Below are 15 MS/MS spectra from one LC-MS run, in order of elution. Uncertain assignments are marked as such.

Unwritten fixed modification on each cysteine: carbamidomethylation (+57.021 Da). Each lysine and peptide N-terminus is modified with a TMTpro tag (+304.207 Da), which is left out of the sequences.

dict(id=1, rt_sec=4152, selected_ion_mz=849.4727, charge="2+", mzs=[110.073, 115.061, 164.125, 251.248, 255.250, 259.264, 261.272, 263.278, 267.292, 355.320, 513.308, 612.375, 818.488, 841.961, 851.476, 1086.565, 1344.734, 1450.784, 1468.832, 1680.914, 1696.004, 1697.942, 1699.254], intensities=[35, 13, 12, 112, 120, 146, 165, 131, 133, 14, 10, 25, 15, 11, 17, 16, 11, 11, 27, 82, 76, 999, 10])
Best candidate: AHVIVMAATNRPN (moderate, 75%)
Peak identities:
ion	m/z
y10	1086.565
b2 +AH	513.308
b3 +V	612.375
b11	1468.832
p	1697.942
imm H	110.073

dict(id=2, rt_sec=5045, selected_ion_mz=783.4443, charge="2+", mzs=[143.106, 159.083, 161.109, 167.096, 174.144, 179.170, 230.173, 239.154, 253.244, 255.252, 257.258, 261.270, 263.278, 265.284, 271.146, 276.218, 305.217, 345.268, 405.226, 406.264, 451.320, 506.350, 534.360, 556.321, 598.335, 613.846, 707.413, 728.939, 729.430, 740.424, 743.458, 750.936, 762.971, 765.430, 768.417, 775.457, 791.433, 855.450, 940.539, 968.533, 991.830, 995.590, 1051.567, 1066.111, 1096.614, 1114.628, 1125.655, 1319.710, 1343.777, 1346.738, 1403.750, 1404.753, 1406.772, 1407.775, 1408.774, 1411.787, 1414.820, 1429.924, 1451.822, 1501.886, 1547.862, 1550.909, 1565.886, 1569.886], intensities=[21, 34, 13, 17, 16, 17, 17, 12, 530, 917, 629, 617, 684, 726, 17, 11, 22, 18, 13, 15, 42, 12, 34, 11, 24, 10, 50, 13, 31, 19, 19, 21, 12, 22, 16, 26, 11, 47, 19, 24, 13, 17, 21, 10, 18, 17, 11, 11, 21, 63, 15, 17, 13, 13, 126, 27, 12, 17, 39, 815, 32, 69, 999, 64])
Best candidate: TTFNSIM(ox)K (low, 60%)
Peak identities:
ion	m/z
y1 +K	451.320
b1 +T	406.264
b4 +TFN	768.417
b5 +S	855.450
b6 +I	968.533
b7-CH4SO	1051.567
a4	740.424
a6	940.539
p	1565.886

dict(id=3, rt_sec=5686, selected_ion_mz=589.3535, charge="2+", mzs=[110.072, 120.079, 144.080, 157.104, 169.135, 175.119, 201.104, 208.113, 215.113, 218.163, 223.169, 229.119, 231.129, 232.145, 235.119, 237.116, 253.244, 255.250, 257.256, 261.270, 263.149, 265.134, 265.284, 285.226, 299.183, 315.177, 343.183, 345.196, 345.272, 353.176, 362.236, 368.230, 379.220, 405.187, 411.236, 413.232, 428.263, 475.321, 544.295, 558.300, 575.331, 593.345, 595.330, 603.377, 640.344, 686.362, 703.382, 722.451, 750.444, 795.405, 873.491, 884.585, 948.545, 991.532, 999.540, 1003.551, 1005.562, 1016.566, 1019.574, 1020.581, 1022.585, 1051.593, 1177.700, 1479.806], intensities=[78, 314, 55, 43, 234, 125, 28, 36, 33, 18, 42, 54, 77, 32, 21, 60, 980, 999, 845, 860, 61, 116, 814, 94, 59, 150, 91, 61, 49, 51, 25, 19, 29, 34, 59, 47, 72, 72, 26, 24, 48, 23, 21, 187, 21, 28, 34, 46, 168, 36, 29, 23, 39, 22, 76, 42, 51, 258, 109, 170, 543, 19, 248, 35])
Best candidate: GLQFPVGR (high, 85%)
Peak identities:
ion	m/z
y1 +R	175.119
y2 +G	232.145
y4 +PV	428.263
y5 +F	575.331
y6 +Q	703.382
b1 +G	362.236
b2 +L	475.321
b3 +Q	603.377
b4 +F	750.444
y2-NH3	215.113
y4-NH3	411.236
y5-NH3	558.300
y6-NH3	686.362
a4	722.451
p	1177.700
imm F	120.079

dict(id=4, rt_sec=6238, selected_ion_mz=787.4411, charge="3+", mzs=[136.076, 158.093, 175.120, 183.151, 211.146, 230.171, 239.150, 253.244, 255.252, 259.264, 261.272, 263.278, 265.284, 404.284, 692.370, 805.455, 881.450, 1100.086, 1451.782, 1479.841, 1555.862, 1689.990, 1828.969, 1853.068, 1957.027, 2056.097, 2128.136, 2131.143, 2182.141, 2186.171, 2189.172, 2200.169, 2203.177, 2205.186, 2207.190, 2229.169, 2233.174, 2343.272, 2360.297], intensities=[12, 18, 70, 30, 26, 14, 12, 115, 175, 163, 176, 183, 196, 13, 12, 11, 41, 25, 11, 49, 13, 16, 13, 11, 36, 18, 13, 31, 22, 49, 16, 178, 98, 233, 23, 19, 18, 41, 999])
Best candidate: VQCIQNKPLYFADR (high, 90%)
Peak identities:
ion	m/z
y1 +R	175.120
y7	881.450
y10 +QNK	1555.862
y12 +CI	1828.969
y13 +Q	1957.027
b1 +V	404.284
b3 +QC	692.370
b4 +I	805.455
b7 +QNK	1479.841
b9 +PL	1689.990
b10 +Y	1853.068
b13 +FAD	2186.171
y1-NH3	158.093
p	2360.297
imm Y	136.076

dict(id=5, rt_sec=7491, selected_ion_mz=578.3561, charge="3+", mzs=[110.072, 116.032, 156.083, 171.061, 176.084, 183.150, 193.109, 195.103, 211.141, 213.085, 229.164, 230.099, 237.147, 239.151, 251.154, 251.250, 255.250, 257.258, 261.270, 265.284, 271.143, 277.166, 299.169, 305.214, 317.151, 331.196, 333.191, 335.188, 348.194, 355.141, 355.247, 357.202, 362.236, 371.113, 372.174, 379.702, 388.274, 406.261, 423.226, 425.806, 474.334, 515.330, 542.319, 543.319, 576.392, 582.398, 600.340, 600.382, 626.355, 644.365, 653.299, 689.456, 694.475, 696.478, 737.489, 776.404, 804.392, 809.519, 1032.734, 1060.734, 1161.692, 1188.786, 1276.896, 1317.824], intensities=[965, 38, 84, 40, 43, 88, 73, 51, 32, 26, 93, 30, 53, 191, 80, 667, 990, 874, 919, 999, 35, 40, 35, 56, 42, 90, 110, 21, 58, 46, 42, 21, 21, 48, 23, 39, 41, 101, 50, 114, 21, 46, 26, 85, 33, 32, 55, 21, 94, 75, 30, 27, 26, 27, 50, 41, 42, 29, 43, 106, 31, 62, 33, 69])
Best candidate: no peptide assigned

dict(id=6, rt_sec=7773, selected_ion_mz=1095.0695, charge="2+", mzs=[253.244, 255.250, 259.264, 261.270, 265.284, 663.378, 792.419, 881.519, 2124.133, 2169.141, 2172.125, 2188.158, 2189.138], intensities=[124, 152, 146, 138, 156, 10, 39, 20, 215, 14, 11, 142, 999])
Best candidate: NMLEPSANM(ox)PWFK (high, 90%)
Peak identities:
ion	m/z
y4	881.519
b3 +NML	663.378
b4 +E	792.419
p	2189.138

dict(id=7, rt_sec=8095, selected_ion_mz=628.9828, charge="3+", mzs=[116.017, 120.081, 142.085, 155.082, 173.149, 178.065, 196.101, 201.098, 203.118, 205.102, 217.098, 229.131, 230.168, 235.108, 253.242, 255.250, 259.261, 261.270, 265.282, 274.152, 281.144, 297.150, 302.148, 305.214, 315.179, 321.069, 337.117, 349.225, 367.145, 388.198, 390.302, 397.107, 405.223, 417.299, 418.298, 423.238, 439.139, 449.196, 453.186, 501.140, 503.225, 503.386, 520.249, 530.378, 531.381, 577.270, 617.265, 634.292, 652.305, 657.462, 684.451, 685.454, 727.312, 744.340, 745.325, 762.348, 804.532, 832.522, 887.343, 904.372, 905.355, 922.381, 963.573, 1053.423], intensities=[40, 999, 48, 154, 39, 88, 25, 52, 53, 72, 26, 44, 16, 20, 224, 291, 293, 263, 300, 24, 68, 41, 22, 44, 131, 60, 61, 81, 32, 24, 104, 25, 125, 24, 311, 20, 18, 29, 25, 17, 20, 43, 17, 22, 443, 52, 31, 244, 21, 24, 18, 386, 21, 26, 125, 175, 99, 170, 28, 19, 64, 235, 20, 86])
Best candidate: not identified

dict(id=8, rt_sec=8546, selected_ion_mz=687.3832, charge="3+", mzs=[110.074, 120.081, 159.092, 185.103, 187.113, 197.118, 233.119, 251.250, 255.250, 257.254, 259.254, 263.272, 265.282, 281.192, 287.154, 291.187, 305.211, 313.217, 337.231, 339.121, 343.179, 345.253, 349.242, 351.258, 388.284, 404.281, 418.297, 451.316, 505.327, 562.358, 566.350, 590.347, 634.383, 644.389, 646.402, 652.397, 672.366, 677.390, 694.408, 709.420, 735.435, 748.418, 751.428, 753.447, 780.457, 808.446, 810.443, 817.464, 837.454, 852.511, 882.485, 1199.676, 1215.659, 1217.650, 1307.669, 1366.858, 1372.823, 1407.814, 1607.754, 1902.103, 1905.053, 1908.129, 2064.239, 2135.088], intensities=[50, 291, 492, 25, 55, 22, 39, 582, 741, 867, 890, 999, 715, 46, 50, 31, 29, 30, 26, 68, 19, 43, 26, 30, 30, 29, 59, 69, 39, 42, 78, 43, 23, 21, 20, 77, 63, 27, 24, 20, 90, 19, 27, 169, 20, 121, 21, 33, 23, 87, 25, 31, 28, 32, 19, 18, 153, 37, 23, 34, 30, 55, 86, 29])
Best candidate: ISFTVWDVGGQDK (very high, 99%)
Peak identities:
ion	m/z
y1 +K	451.316
y2 +D	566.350
y3 +Q	694.408
y4 +G	751.428
y5 +G	808.446
y9	1307.669
b1 +I	418.297
b2 +S	505.327
b3 +F	652.397
b4 +T	753.447
b5 +V	852.511
y3-NH3	677.390
b3-H2O	634.383
b4-H2O	735.435
imm F	120.081
imm W	159.092
tag ion	305.211

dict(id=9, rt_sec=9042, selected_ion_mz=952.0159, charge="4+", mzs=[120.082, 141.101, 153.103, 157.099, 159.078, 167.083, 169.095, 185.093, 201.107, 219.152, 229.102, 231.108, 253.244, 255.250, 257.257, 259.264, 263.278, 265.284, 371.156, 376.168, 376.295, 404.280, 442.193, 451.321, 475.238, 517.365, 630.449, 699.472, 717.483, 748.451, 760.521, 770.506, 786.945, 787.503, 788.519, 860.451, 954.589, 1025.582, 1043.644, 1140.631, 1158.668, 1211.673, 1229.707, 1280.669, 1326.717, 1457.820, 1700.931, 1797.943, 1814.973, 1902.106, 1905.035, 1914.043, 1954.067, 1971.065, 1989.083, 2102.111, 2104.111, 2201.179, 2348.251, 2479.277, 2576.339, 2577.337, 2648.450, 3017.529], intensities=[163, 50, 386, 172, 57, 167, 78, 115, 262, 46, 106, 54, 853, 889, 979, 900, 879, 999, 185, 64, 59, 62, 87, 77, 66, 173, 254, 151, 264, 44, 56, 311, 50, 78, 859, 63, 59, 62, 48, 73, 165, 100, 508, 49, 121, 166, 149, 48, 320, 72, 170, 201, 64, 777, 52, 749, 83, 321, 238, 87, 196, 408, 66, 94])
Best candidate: VIISAPSADAPMFVMGVNQD(-h2o)KYDNSLK (low, 40%); VIISAPSADAPMFVMGVNQDKYD(-h2o)NSLK (low, 40%)
Too few site-determining ions to place the modification firmly.
Peak identities, taking the likeliest candidate:
ion	m/z
y1 +K	451.321
y8²⁺	786.945
y9 +Q	1700.931
y10 +N	1814.973
y11 +V	1914.043
y12 +G	1971.065
y13 +M	2102.111
y14 +V	2201.179
y15 +F	2348.251
y16 +M	2479.277
y17 +P	2576.339
y22	3017.529
b1 +V	404.280
b2 +I	517.365
b3 +I	630.449
b4 +S	717.483
b5 +A	788.519
b8 +PSA	1043.644
b9 +D	1158.668
b10 +A	1229.707
b12 +PM	1457.820
y4-NH3	748.451
y10-NH3	1797.943
y12-NH3	1954.067
b4-H2O	699.472
b5-H2O	770.506
b7-H2O	954.589
b10-H2O	1211.673
a1	376.295
a5	760.521
int AP-CO	141.101
int AP	169.095
int PS	185.093
int PM-CO	201.107
int PM	229.102
int PSAD	371.156
int PMF	376.168
int PSADA	442.193
int PMFV	475.238
imm F	120.082
y17 13C	2577.337

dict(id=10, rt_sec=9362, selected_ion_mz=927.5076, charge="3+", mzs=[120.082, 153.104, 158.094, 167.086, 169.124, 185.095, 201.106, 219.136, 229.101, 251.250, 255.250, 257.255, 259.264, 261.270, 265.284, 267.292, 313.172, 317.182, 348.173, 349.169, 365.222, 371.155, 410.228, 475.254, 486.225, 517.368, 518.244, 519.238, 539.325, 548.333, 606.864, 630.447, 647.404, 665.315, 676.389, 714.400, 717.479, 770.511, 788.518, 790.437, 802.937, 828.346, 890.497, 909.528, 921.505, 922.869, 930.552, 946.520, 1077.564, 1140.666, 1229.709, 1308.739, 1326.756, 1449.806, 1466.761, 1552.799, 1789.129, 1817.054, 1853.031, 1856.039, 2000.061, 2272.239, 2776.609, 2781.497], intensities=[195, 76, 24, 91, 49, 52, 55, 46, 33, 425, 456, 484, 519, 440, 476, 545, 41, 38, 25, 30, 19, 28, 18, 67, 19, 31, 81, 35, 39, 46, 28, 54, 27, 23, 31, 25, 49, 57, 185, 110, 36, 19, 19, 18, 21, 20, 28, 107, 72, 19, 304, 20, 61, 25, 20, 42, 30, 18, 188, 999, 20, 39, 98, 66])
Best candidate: VIISAPSADAPMFVMGVNQD(-h2o)K (high, 90%)
Peak identities:
ion	m/z
y2 +D(-h2o)K	548.333
y3 +Q	676.389
y4 +N	790.437
y6 +GV	946.520
y7 +M	1077.564
b2 +VI	517.368
b3 +I	630.447
b4 +S	717.479
b5 +A	788.518
b10	1229.709
b11 +P	1326.756
b5-H2O	770.511
b9-H2O	1140.666
b11-H2O	1308.739
p-H2O³⁺	921.505
imm F	120.082

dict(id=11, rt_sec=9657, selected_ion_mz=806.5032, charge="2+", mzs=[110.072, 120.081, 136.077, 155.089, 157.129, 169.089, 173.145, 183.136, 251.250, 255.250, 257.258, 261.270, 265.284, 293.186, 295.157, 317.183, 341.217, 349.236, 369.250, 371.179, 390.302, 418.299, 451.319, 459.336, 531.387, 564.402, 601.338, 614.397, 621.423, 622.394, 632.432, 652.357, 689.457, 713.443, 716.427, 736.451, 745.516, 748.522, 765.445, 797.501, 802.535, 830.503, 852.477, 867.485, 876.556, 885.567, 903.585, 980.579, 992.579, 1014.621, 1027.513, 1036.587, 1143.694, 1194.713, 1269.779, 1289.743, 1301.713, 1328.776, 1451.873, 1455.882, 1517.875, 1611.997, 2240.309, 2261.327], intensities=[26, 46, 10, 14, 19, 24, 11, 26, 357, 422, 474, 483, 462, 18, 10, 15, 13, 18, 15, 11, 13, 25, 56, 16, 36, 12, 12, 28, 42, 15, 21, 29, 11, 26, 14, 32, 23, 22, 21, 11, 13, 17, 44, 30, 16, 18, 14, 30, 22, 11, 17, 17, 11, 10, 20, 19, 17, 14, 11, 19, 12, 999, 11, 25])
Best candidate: LLTLMDGLK (high, 90%)
Peak identities:
ion	m/z
y1 +K	451.319
y2 +L	564.402
y3 +G	621.423
y4 +D	736.451
y5 +M	867.485
y6 +L	980.579
y8 +LT	1194.713
b1 +L	418.299
b2 +L	531.387
b3 +T	632.432
b4 +L	745.516
b5 +M	876.556
b8-H2O	1143.694
a1	390.302
p-H2O²⁺	797.501
p	1611.997

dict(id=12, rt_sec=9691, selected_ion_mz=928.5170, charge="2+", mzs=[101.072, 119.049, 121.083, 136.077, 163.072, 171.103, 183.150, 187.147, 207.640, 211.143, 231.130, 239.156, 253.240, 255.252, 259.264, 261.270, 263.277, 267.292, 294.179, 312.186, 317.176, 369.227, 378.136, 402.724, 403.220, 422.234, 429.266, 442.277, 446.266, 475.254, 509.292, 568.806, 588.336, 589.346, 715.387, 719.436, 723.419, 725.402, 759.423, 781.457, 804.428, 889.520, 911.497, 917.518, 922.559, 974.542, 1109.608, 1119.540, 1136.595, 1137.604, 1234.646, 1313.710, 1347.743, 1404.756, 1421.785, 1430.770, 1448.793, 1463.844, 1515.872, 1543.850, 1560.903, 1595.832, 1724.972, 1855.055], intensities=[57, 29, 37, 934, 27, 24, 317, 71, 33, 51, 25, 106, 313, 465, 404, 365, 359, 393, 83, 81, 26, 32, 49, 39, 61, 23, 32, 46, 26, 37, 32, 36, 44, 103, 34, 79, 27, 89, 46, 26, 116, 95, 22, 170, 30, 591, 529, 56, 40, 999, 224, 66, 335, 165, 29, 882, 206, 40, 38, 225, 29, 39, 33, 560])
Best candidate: HSQFIGYPITLYL (very high, 99%)
Peak identities:
ion	m/z
y4	509.292
y6 +PI	719.436
b1 +H	442.277
b4 +SQF	804.428
b5 +I	917.518
b6 +G	974.542
b7 +Y	1137.604
b8 +P	1234.646
b9 +I	1347.743
b10 +T	1448.793
b10-H2O	1430.770
b11-H2O	1543.850
a5	889.520
a7	1109.608
int PI-CO	183.150
int PI	211.143
int YPIT	475.254
imm Q	101.072
imm Y	136.077

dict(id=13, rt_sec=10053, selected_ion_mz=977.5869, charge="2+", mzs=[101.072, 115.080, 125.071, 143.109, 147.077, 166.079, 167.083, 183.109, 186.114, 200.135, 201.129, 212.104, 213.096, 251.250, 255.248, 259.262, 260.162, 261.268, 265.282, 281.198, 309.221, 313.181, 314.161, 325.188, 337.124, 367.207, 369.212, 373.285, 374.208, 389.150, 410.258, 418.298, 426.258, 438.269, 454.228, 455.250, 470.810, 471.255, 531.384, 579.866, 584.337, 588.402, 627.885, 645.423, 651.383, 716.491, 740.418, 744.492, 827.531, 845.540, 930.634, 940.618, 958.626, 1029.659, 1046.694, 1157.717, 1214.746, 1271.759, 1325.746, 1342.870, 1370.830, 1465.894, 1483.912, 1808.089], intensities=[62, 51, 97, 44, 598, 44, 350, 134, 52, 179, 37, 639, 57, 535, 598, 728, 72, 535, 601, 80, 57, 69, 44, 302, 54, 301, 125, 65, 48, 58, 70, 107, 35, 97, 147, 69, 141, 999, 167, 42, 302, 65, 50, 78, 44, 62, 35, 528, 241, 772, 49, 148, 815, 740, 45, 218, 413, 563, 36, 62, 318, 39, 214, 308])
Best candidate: LLGGVTIAQGGVLPNIQ (very high, 99%)
Peak identities:
ion	m/z
y1 +Q	147.077
y2 +I	260.162
y4 +PN	471.255
y5 +L	584.337
b1 +L	418.298
b2 +L	531.384
b3 +G	588.402
b4 +G	645.423
b5 +V	744.492
b6 +T	845.540
b7 +I	958.626
b8 +A	1029.659
b9 +Q	1157.717
b10 +G	1214.746
b11 +G	1271.759
b12 +V	1370.830
b13 +L	1483.912
b16 +PNI	1808.089
y4-NH3	454.228
b6-H2O	827.531
b7-H2O	940.618
b13-H2O	1465.894
a7	930.634
int PN	212.104
int LPN	325.188
int LPNI	438.269
imm Q	101.072

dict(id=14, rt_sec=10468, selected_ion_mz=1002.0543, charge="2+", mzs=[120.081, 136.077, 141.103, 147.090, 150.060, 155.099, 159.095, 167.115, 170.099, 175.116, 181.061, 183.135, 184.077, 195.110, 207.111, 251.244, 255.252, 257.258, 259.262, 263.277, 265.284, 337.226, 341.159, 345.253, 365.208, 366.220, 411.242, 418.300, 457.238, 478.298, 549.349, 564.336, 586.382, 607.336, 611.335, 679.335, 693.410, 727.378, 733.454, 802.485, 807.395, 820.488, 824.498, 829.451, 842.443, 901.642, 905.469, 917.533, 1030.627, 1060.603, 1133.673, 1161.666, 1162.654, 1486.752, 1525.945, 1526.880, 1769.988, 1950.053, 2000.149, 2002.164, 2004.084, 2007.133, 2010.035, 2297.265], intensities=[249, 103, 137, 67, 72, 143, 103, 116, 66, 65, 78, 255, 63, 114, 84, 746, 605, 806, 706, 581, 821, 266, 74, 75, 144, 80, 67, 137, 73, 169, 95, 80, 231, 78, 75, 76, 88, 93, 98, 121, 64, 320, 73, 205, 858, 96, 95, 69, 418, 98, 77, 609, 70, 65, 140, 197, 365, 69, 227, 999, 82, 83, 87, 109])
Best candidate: LPAFSPLMPPAVISQM (very high, 99%)
Peak identities:
ion	m/z
y1 +M	150.060
y8	842.443
b1 +L	418.300
b3 +PA	586.382
b4 +F	733.454
b5 +S	820.488
b6 +P	917.533
b7 +L	1030.627
b8 +M	1161.666
y7-H2O	727.378
b5-H2O	802.485
a8	1133.673
imm F	120.081

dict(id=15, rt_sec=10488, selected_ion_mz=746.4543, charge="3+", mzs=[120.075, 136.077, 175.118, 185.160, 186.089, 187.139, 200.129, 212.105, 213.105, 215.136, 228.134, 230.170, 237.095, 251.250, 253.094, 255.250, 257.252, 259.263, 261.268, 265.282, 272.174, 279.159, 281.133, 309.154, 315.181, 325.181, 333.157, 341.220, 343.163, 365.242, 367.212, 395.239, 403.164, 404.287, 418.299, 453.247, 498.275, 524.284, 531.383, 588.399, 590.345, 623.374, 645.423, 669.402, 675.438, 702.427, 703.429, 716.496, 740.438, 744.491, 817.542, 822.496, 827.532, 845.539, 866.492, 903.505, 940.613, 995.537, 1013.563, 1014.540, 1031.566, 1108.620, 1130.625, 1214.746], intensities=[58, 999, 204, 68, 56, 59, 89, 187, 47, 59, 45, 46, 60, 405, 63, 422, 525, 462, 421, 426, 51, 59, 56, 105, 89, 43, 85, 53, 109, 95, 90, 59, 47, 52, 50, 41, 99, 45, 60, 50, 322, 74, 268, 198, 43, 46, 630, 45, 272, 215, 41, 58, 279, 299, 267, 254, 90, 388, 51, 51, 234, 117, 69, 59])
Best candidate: LLGGVTIAQGGVLPNIQAVL (moderate, 75%)
Peak identities:
ion	m/z
b1 +L	418.299
b2 +L	531.383
b3 +G	588.399
b4 +G	645.423
b5 +V	744.491
b6 +T	845.539
b10	1214.746
b6-H2O	827.532
b7-H2O	940.613
a5	716.496
a6	817.542

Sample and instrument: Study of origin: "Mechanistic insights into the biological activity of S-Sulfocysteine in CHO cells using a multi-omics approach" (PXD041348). The sample derives from Cricetulus griseus. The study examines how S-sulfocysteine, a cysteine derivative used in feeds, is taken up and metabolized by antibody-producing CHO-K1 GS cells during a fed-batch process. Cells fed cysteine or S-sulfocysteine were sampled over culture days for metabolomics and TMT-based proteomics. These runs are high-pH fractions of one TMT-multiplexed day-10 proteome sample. The sample: run type: fraction series; strain: CHO-K1 GS; material: cells; extract: tryptic peptides, high pH reversed-phase fraction; fraction: fraction 4. The enzyme used for digestion was trypsin. Spectrometer: timsTOF Pro.